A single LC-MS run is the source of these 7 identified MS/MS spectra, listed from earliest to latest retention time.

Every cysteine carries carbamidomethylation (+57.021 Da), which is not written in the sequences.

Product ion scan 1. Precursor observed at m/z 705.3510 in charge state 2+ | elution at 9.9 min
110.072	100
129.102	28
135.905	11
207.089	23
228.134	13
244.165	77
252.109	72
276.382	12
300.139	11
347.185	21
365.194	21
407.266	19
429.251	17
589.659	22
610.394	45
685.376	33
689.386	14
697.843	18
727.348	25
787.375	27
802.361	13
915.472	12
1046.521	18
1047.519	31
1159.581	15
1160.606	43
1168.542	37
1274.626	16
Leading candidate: HNIMKNENANPK 90%
Matched intensity: 42% | From protein: Cell division control protein 53 (CDC53, Q12018) | Residues whose order the peaks leave open: H1-N2, M4-N8, A9-N10, P11-K12
Marked peaks:
110.072	100	H immonium
129.102	28	y1-H2O
135.905	11	n/a
207.089	23	n/a
228.134	13	n/a
244.165	77	y2
252.109	72	b2
276.382	12	n/a
300.139	11	n/a
347.185	21	b3-H2O
365.194	21	b3
407.266	19	n/a
429.251	17	y4
589.659	22	n/a
610.394	45	n/a
685.376	33	n/a
689.386	14	n/a
697.843	18	n/a
727.348	25	n/a
787.375	27	n/a
802.361	13	n/a
915.472	12	n/a
1046.521	18	n/a
1047.519	31	n/a
1159.581	15	n/a
1160.606	43	n/a
1168.542	37	n/a
1274.626	16	n/a

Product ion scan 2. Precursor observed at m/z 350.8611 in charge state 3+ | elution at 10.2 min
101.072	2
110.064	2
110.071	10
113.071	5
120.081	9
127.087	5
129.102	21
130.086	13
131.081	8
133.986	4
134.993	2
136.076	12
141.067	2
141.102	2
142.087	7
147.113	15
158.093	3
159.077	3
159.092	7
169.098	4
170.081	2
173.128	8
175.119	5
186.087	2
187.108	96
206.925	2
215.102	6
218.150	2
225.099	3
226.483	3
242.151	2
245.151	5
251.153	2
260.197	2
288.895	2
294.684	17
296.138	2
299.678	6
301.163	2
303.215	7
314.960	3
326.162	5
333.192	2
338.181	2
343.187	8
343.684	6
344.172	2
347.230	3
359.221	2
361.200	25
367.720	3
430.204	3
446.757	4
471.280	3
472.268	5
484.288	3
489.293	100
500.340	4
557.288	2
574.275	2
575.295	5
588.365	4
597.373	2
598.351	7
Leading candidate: GTSAHLHSLK 90%
Matched intensity: 17% | From protein: Protein SBE22 (SBE22, P38814) | Residues whose order the peaks leave open: G1-T2, S3-A4
Marked peaks:
101.072	2	n/a
110.064	2	n/a
110.071	10	H immonium
113.071	5	n/a
120.081	9	n/a
127.087	5	n/a
129.102	21	y1-H2O
130.086	13	y1-NH3
131.081	8	a2
133.986	4	n/a
134.993	2	n/a
136.076	12	n/a
141.067	2	b2-H2O
141.102	2	n/a
142.087	7	n/a
147.113	15	y1
158.093	3	n/a
159.077	3	b2
159.092	7	n/a
169.098	4	n/a
170.081	2	n/a
173.128	8	n/a
175.119	5	n/a
186.087	2	n/a
187.108	96	n/a
206.925	2	n/a
215.102	6	n/a
218.150	2	n/a
225.099	3	n/a
226.483	3	n/a
242.151	2	n/a
245.151	5	n/a
251.153	2	n/a
260.197	2	y2
288.895	2	n/a
294.684	17	n/a
296.138	2	n/a
299.678	6	n/a
301.163	2	n/a
303.215	7	n/a
314.960	3	n/a
326.162	5	n/a
333.192	2	n/a
338.181	2	n/a
343.187	8	n/a
343.684	6	n/a
344.172	2	n/a
347.230	3	y3
359.221	2	n/a
361.200	25	n/a
367.720	3	y6(2+)
430.204	3	n/a
446.757	4	y8(2+)
471.280	3	n/a
472.268	5	n/a
484.288	3	y4
489.293	100	n/a
500.340	4	n/a
557.288	2	n/a
574.275	2	n/a
575.295	5	n/a
588.365	4	n/a
597.373	2	y5
598.351	7	n/a

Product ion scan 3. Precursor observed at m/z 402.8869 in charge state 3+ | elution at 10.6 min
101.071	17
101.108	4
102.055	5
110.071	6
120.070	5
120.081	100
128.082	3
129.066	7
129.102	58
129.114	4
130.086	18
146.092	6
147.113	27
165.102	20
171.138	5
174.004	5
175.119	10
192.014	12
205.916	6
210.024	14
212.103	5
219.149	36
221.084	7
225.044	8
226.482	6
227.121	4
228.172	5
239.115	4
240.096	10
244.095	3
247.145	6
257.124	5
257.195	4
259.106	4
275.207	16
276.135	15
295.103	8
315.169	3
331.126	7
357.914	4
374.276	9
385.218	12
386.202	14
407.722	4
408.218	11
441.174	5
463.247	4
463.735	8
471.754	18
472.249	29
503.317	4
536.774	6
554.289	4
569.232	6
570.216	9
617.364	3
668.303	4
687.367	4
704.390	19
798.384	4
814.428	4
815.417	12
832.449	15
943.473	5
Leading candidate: VFQQSNEVKK 99%
Matched intensity: 66% | From protein: Cullin-8 (RTT101, P47050) | Residues whose order the peaks leave open: none
Marked peaks:
101.071	17	Q immonium
101.108	4	K immonium
102.055	5	E immonium
110.071	6	n/a
120.070	5	n/a
120.081	100	F immonium
128.082	3	n/a
129.066	7	n/a
129.102	58	y1-H2O
129.114	4	n/a
130.086	18	y1-NH3
146.092	6	n/a
147.113	27	y1
165.102	20	n/a
171.138	5	n/a
174.004	5	n/a
175.119	10	n/a
192.014	12	n/a
205.916	6	n/a
210.024	14	n/a
212.103	5	n/a
219.149	36	a2
221.084	7	n/a
225.044	8	n/a
226.482	6	n/a
227.121	4	n/a
228.172	5	internal-VK
239.115	4	n/a
240.096	10	n/a
244.095	3	internal-NE
247.145	6	b2
257.124	5	internal-QQ
257.195	4	y2-H2O
259.106	4	n/a
275.207	16	y2
276.135	15	internal-FQ
295.103	8	n/a
315.169	3	n/a
331.126	7	internal-SNE
357.914	4	n/a
374.276	9	y3
385.218	12	n/a
386.202	14	n/a
407.722	4	y7-H2O(2+)
408.218	11	y7-NH3(2+)
441.174	5	n/a
463.247	4	n/a
463.735	8	n/a
471.754	18	y8-H2O(2+)
472.249	29	y8-NH3(2+)
503.317	4	y4
536.774	6	n/a
554.289	4	y9(2+)
569.232	6	n/a
570.216	9	n/a
617.364	3	y5
668.303	4	n/a
687.367	4	y6-NH3
704.390	19	y6
798.384	4	n/a
814.428	4	y7-H2O
815.417	12	y7-NH3
832.449	15	y7
943.473	5	y8-NH3

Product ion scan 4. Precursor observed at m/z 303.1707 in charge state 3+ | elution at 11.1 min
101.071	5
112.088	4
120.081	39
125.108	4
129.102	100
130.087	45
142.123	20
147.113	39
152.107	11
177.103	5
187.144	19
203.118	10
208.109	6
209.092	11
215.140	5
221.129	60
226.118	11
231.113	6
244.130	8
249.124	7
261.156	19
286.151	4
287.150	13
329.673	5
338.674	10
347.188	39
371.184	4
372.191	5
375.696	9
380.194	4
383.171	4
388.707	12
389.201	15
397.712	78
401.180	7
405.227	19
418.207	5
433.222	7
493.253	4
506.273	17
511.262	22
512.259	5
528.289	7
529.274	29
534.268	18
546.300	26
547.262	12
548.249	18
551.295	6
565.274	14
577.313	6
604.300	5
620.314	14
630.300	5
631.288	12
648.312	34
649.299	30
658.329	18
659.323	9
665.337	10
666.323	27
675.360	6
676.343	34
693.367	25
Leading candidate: LTFRENK 99%
Matched intensity: 64% | From protein: Protein DIA2 (DIA2, Q08496) | Residues whose order the peaks leave open: R4-E5
Marked peaks:
101.071	5	n/a
112.088	4	R-NH3 immonium
120.081	39	F immonium
125.108	4	n/a
129.102	100	y1-H2O
130.087	45	y1-NH3
142.123	20	n/a
147.113	39	y1
152.107	11	n/a
177.103	5	n/a
187.144	19	a2
203.118	10	n/a
208.109	6	n/a
209.092	11	n/a
215.140	5	b2
221.129	60	internal-TF-CO
226.118	11	n/a
231.113	6	internal-TF-H2O
244.130	8	y2-NH3
249.124	7	internal-TF
261.156	19	y2
286.151	4	internal-RE
287.150	13	n/a
329.673	5	n/a
338.674	10	y5-NH3(2+)
347.188	39	y5(2+)
371.184	4	n/a
372.191	5	y3-H2O
375.696	9	n/a
380.194	4	n/a
383.171	4	n/a
388.707	12	y6-H2O(2+)
389.201	15	y6-NH3(2+)
397.712	78	y6(2+)
401.180	7	n/a
405.227	19	internal-TFR
418.207	5	n/a
433.222	7	internal-FRE
493.253	4	n/a
506.273	17	n/a
511.262	22	n/a
512.259	5	n/a
528.289	7	y4-H2O
529.274	29	y4-NH3
534.268	18	internal-TFRE
546.300	26	y4
547.262	12	internal-FREN
548.249	18	n/a
551.295	6	n/a
565.274	14	n/a
577.313	6	n/a
604.300	5	n/a
620.314	14	n/a
630.300	5	n/a
631.288	12	n/a
648.312	34	n/a
649.299	30	n/a
658.329	18	n/a
659.323	9	n/a
665.337	10	n/a
666.323	27	n/a
675.360	6	y5-H2O
676.343	34	y5-NH3
693.367	25	y5

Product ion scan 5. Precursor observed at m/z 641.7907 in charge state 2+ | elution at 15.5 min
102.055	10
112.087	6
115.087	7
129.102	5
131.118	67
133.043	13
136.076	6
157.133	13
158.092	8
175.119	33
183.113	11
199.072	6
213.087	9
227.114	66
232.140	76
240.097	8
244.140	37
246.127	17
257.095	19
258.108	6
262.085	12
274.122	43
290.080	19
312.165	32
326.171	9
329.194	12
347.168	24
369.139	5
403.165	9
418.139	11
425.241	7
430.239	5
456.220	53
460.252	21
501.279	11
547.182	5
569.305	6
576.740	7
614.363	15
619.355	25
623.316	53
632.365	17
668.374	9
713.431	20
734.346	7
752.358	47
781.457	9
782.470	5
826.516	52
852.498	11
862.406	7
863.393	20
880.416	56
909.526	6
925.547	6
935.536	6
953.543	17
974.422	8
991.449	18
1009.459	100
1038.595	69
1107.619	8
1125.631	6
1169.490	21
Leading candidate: LCEQEYLDGR 99%
Matched intensity: 52% | From protein: Protein DIA2 (DIA2, Q08496) | Residues whose order the peaks leave open: none
Marked peaks:
102.055	10	E immonium
112.087	6	R-NH3 immonium
115.087	7	n/a
129.102	5	n/a
131.118	67	n/a
133.043	13	C(cam) immonium
136.076	6	Y immonium
157.133	13	n/a
158.092	8	y1-NH3
175.119	33	y1
183.113	11	n/a
199.072	6	n/a
213.087	9	n/a
227.114	66	n/a
232.140	76	y2
240.097	8	internal-EQ-H2O
244.140	37	n/a
246.127	17	a2
257.095	19	n/a
258.108	6	internal-EQ
262.085	12	internal-CE-CO
274.122	43	b2
290.080	19	internal-CE
312.165	32	y5(2+)
326.171	9	n/a
329.194	12	n/a
347.168	24	y3
369.139	5	n/a
403.165	9	b3
418.139	11	internal-CEQ
425.241	7	n/a
430.239	5	n/a
456.220	53	n/a
460.252	21	y4
501.279	11	n/a
547.182	5	internal-CEQE
569.305	6	n/a
576.740	7	y9-NH3(2+)
614.363	15	n/a
619.355	25	n/a
623.316	53	y5
632.365	17	n/a
668.374	9	n/a
713.431	20	n/a
734.346	7	y6-H2O
752.358	47	y6
781.457	9	n/a
782.470	5	n/a
826.516	52	n/a
852.498	11	n/a
862.406	7	y7-H2O
863.393	20	y7-NH3
880.416	56	y7
909.526	6	n/a
925.547	6	n/a
935.536	6	n/a
953.543	17	n/a
974.422	8	n/a
991.449	18	y8-H2O
1009.459	100	y8
1038.595	69	n/a
1107.619	8	n/a
1125.631	6	n/a
1169.490	21	y9
Likely interfering peptide: SRPDIVIATPGR/2 at m/z 641.37, with b2 244.14, y3 329.19, y4 430.24, b4 456.22, y5 501.28, b5 569.31, y6 614.36, b6 668.37, y7 713.43, b7 781.46, y8 826.52, b8 852.50, b9 953.54, y10 1038.60, b11 1107.62

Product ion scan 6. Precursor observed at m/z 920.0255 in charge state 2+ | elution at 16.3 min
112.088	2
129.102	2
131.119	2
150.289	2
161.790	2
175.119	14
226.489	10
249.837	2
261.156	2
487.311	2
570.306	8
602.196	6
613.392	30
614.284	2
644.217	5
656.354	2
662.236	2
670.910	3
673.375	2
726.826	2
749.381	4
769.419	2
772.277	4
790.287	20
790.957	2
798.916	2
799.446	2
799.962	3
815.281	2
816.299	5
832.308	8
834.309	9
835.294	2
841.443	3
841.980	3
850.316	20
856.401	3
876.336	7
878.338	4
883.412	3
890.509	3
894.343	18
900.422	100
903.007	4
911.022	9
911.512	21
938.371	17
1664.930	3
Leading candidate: LQQEDKVIVLGEGVRR 90%
Matched intensity: 26% | From protein: DNA replication licensing factor MCM4 (MCM4, P30665) | Residues whose order the peaks leave open: L1-Q2, Q3-E4, K6-V7, I8-L10, G11-E12, G13-R15
Marked peaks:
112.088	2	R-NH3 immonium
129.102	2	n/a
131.119	2	n/a
150.289	2	n/a
161.790	2	n/a
175.119	14	y1
226.489	10	n/a
249.837	2	n/a
261.156	2	n/a
487.311	2	y4
570.306	8	n/a
602.196	6	n/a
613.392	30	y11(2+)
614.284	2	b5
644.217	5	n/a
656.354	2	y6-NH3
662.236	2	n/a
670.910	3	y12(2+)
673.375	2	y6
726.826	2	n/a
749.381	4	n/a
769.419	2	y7-NH3
772.277	4	n/a
790.287	20	n/a
790.957	2	y14-NH3(2+)
798.916	2	n/a
799.446	2	y14(2+)
799.962	3	n/a
815.281	2	n/a
816.299	5	n/a
832.308	8	n/a
834.309	9	n/a
835.294	2	n/a
841.443	3	b7
841.980	3	n/a
850.316	20	n/a
856.401	3	n/a
876.336	7	n/a
878.338	4	n/a
883.412	3	n/a
890.509	3	n/a
894.343	18	n/a
900.422	100	n/a
903.007	4	n/a
911.022	9	p-H2O(2+)
911.512	21	p-NH3(2+)
938.371	17	n/a
1664.930	3	b15

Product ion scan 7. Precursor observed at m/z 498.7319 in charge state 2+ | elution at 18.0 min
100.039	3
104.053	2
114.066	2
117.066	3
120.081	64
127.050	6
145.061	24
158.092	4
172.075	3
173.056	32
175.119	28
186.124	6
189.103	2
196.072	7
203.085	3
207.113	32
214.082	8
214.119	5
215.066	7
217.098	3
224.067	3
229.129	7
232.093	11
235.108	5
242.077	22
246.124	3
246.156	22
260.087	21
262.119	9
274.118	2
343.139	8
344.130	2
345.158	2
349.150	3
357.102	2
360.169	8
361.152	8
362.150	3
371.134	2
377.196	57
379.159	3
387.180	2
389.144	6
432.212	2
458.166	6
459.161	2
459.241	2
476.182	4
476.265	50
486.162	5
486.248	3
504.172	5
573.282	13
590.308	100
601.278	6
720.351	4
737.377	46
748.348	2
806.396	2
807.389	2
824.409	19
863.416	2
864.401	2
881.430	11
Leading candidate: DGSFNVMAR 99%
Matched intensity: 86% | From protein: Protein DIA2 (DIA2, Q08496) | Residues whose order the peaks leave open: none
Marked peaks:
100.039	3	n/a
104.053	2	M immonium
114.066	2	n/a
117.066	3	n/a
120.081	64	F immonium
127.050	6	n/a
145.061	24	a2
158.092	4	y1-NH3
172.075	3	n/a
173.056	32	b2
175.119	28	y1
186.124	6	internal-NV-CO
189.103	2	n/a
196.072	7	n/a
203.085	3	internal-MA
207.113	32	internal-SF-CO
214.082	8	n/a
214.119	5	internal-NV
215.066	7	n/a
217.098	3	internal-SF-H2O
224.067	3	n/a
229.129	7	y2-NH3
232.093	11	a3
235.108	5	internal-SF
242.077	22	b3-H2O
246.124	3	n/a
246.156	22	y2
260.087	21	b3
262.119	9	internal-FN
274.118	2	n/a
343.139	8	n/a
344.130	2	n/a
345.158	2	internal-NVM
349.150	3	internal-SFN
357.102	2	n/a
360.169	8	y3-NH3
361.152	8	n/a
362.150	3	n/a
371.134	2	n/a
377.196	57	y3
379.159	3	n/a
387.180	2	n/a
389.144	6	b4-H2O
432.212	2	y8-H2O(2+)
458.166	6	n/a
459.161	2	n/a
459.241	2	y4-NH3
476.182	4	n/a
476.265	50	y4
486.162	5	n/a
486.248	3	n/a
504.172	5	b5-NH3
573.282	13	y5-NH3
590.308	100	y5
601.278	6	n/a
720.351	4	y6-NH3
737.377	46	y6
748.348	2	n/a
806.396	2	y7-H2O
807.389	2	y7-NH3
824.409	19	y7
863.416	2	y8-H2O
864.401	2	y8-NH3
881.430	11	y8

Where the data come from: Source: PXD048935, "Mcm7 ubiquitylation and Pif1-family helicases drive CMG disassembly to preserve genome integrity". Organism: Saccharomyces cerevisiae. Enzymatic digestion was performed using trypsin. MS used: Orbitrap Exploris 480.